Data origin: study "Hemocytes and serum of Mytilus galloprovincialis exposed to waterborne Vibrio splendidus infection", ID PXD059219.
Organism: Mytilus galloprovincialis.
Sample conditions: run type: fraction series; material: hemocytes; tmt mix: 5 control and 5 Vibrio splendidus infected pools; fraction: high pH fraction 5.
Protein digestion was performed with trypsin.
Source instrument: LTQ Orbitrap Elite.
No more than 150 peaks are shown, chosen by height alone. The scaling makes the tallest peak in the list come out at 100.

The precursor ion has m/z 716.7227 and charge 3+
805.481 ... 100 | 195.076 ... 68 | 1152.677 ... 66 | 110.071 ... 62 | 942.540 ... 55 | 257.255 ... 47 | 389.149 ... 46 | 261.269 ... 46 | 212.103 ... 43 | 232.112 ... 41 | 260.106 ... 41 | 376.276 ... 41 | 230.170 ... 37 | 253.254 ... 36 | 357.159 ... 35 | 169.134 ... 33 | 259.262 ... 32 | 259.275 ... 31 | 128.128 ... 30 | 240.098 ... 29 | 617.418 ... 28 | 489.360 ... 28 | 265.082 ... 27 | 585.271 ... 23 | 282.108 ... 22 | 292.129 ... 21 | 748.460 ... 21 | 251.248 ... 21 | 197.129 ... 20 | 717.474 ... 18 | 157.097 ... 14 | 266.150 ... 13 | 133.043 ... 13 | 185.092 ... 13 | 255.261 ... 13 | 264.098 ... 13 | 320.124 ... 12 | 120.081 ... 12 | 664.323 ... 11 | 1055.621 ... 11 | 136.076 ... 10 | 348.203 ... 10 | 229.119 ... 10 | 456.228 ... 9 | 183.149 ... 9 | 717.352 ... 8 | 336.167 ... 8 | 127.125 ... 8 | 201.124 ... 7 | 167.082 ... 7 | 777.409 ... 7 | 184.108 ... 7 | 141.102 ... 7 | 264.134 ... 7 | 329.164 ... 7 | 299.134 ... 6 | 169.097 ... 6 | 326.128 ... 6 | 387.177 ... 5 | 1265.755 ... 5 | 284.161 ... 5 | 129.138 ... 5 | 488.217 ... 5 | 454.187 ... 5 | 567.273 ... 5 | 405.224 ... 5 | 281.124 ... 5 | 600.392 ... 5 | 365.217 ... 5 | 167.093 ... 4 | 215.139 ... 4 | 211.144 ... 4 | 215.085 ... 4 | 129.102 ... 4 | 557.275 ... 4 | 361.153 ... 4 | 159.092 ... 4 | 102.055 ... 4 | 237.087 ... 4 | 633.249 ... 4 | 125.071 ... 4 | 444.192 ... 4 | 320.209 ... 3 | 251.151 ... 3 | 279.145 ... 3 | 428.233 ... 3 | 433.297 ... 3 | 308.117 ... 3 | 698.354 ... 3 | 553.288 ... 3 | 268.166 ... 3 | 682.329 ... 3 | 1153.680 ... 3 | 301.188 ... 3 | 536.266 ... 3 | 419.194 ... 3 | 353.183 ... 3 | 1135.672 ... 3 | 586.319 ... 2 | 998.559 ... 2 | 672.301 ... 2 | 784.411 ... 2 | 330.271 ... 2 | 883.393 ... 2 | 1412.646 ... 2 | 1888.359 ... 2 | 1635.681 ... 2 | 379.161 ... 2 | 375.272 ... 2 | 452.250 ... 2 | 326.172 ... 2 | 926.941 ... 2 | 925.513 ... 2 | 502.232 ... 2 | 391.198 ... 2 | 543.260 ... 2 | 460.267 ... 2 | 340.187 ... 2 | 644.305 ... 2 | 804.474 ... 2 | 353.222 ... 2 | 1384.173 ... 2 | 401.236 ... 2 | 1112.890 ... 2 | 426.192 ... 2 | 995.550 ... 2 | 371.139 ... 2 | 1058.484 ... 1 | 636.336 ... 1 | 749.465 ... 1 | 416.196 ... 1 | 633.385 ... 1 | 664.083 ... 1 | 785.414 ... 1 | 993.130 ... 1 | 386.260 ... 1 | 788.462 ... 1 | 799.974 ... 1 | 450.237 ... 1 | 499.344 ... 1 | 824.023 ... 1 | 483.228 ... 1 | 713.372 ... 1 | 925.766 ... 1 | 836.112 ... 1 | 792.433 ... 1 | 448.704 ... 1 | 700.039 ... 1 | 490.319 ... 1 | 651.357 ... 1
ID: NPSPVC(+57.02)VEIPLHGMQIK(+229.16)
Conf.: 99%
Formula: C92[13C]4H159N24[15N]O26S2
Theoretical neutral mass: 2147.1434 Da
Error: +1.3 ppm
Matched intensity: 53%
Bonds covered: 11 of 16
Source protein: DUF4773 domain-containing protein (MGAL_10B088276, A0A8B6BMP2)
Protein positions: 320-336
Precursor neutral mass: 2147.146 Da
Residues whose order the peaks leave open: N1-P2, P4-E8
Annotated peaks:
y1 376.276
y2 489.360
y3 617.418
y4 748.460
y5 805.481
y6 942.540
y7 1055.621
y8 1152.677
y9 1265.755
y9(2+) 633.385
y14(2+) 925.513
b2 212.103
b3 299.134
b8 883.393
y3-NH3 600.392
b2-NH3 195.076
b3-H2O 281.124
b3-NH3 282.108
b4-NH3 379.161
a2 184.108
SPV-H2O internal 266.150
SPV internal 284.161
HGM internal 326.128
EIP internal 340.187
PLH internal 348.203
PVC(+57.02) internal 357.159
C(+57.02)VE-H2O internal 371.139
C(+57.02)VE internal 389.149
PLHG internal 405.224
SPVC(+57.02) internal 444.192
HGMQ internal 454.187
PVC(+57.02)V internal 456.228
VC(+57.02)VE internal 488.217
C(+57.02)VEI internal 502.232
PLHGM internal 536.266
PVC(+57.02)VE internal 585.271
PLHGMQ internal 664.323
PVC(+57.02)VEI internal 698.354
imm(E) 102.055
imm(H) 110.071
imm(C(cam)) 133.043
cleaved tag 230.170
tag reporter 127.125
tag reporter 128.128
tag reporter 129.138
y4+i 749.465
y8+i 1153.680